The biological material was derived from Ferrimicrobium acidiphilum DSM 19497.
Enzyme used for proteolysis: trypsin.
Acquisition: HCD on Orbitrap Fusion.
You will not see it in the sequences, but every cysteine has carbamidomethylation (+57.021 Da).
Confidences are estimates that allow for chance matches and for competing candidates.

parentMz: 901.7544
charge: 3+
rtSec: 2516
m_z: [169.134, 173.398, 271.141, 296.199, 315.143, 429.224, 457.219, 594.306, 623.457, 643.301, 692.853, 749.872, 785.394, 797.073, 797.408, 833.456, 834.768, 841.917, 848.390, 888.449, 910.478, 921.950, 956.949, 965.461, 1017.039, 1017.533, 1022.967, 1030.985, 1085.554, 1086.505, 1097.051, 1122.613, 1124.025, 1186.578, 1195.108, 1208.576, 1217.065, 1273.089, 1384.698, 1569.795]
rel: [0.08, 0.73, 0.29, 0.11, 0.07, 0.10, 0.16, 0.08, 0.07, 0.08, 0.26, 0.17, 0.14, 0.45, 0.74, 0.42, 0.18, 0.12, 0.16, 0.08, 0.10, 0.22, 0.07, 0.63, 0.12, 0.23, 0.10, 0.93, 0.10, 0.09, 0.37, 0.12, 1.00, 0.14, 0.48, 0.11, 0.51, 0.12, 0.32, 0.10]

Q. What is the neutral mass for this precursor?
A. Evaluating 3 × (m/z − 1.00728) gives 2702.241 Da.

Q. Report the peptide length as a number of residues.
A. The peptide has 23 residues.

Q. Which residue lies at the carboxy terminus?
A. The residue is arginine (R).

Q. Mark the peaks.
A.
833.456,y7
1085.554,y9
1186.578,y10
1384.698,y12
692.853,y12++
749.872,y13++
1569.795,y14
785.394,y14++
841.917,y15++
921.950,y16++
965.461,y17++
1030.985,y18++
1124.025,y19++
1217.065,y20++
271.141,b3
457.219,b4
643.301,b5
956.949,y17-NH3++
429.224,a4

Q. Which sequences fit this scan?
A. AAQWWMSCIANPTTHDPEVVFSR
Confidence in the match: high

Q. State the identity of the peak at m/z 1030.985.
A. m/z 1030.985 corresponds to y18++, i.e. the last 18 residues (MSCIANPTTHDPEVVFSR), charge 2+.

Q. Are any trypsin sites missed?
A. No site was missed.

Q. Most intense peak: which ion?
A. The ion observed at m/z 1124.025 is y19++. It represents the last 19 residues (WMSCIANPTTHDPEVVFSR), charge 2+.

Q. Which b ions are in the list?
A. b3, b4 and b5.